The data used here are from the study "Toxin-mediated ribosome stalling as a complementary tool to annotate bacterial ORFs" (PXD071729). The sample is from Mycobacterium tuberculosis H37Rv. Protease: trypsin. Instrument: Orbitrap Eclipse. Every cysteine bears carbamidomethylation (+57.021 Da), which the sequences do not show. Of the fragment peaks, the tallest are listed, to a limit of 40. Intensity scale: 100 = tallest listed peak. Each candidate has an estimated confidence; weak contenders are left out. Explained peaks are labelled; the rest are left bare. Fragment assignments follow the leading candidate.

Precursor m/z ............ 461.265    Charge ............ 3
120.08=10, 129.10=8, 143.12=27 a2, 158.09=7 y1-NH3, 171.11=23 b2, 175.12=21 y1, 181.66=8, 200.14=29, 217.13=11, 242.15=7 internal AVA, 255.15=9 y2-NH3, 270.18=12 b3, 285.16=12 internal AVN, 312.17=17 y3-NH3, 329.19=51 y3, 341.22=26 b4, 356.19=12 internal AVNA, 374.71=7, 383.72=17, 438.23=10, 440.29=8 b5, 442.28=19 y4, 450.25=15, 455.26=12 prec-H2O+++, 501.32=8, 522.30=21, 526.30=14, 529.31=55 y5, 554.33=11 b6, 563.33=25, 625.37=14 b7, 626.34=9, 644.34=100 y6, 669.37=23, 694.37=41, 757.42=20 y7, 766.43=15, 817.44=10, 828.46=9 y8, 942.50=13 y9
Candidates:
1. VAVAVNALDSIGPR	99%
Modified residues: none
Formula: C60H104N18O19
Theoretical neutral mass: 1380.7725 Da
Explained intensity: 63%
Source protein: Fatty acyl-CoA reductase Rv0547c (Rv0547c, O06413)
Organism: Mycobacterium tuberculosis
Stretches of unproven order: V1-A2, G12-P13